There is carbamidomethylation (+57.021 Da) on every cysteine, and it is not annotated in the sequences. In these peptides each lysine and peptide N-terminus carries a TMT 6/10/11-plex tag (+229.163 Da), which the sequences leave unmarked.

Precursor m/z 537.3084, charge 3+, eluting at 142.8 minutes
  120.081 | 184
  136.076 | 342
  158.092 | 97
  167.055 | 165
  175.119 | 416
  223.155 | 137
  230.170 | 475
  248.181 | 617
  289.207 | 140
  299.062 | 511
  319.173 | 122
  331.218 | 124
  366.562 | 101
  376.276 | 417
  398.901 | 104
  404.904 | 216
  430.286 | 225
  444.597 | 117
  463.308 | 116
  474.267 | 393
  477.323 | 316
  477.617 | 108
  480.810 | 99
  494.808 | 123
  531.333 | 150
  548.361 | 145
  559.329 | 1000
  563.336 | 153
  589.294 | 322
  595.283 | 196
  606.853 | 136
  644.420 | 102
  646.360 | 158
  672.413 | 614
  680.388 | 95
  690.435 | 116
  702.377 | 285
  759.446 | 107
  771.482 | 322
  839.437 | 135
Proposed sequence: TVEIVHIDIADR
Probability correct: 99%
Runners-up: -
Mods: only the fixed ones | Formula: C68[13C]4H121N18[15N]O22 | Monoisotopic mass: 1608.9038 Da | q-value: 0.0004 | Protein: Phosphatidylinositol transfer protein beta isoform (PITPNB, P48739) | Protein positions: 135-146 | Species: Homo sapiens | Precursor neutral mass: 1608.903 Da | Residues the ladder does not order: I9-D11
What each peak is: y1+ at 175.119, y4+ at 474.267, y5+ at 589.294, y6+ at 702.377, y7+ at 839.437, b1+ at 331.218, b2+ at 430.286, b3+ at 559.329, b4+ at 672.413, b5+ at 771.482, y1-NH3+ at 158.092, a3+ at 531.333, a4+ at 644.420, tag ion at 230.170

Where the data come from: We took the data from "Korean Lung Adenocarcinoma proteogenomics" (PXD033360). The sample was obtained from Homo sapiens. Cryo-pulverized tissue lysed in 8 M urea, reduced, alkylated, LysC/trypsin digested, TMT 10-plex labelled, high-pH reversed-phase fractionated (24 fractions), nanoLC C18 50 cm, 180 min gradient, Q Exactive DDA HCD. Digested with trypsin. Data were collected with HCD fragmentation on Q Exactive.